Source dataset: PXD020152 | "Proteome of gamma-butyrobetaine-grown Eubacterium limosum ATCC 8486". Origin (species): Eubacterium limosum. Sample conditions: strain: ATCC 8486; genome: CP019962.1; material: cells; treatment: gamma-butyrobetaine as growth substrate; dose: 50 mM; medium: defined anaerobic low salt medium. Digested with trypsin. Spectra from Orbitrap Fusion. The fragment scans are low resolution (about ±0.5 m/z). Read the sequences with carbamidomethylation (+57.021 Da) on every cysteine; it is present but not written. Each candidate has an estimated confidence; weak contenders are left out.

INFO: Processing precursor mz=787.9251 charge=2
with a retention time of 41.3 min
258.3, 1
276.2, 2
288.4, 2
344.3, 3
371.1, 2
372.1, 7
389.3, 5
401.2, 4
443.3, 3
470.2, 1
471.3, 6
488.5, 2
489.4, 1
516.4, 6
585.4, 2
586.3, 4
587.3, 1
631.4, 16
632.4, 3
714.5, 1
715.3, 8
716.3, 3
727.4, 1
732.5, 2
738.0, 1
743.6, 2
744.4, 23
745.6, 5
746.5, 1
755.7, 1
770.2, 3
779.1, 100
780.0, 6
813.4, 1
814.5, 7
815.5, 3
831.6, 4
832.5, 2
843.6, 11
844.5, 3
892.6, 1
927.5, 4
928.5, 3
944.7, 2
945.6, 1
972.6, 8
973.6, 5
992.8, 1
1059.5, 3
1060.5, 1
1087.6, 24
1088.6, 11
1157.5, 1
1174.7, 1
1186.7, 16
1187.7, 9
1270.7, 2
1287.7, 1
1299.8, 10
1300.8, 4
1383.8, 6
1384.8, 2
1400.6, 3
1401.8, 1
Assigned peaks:
ion	m/z
y2	288.4
y3	401.2
y4	516.4
y5	631.4
y6	744.4
y7	843.6
y8	972.6
y9	1087.6
y10	1186.7
y11	1299.8
b2	276.2
b3	389.3
b4	488.5
b7	831.6
b8	944.7
b9	1059.5
b11	1287.7
b12	1400.6
b3-NH3	372.1
b4-NH3	471.3
b5-H2O	585.4
b5-NH3	586.3
b6-NH3	715.3
b7-H2O	813.4
b7-NH3	814.5
b8-NH3	927.5
b12-NH3	1383.8
parent-H2O^2+	779.1
b5-NH3 13C	587.3
y5 13C	632.4
b6-NH3 13C	716.3
y6 13C	745.6
b7-NH3 13C	815.5
b7 13C	832.5
y7 13C	844.5
b8-NH3 13C	928.5
b8 13C	945.6
y8 13C	973.6
b9 13C	1060.5
y9 13C	1088.6
y10 13C	1187.7
y11 13C	1300.8
b12-NH3 13C	1384.8
b12 13C	1401.8
Call: QFIVDEVLDDLIR 99%
Mods: none
Monoisotopic mass: 1573.8352 Da
Bonds covered: 11 of 12
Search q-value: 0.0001
Residues whose order the peaks leave open: Q1-F2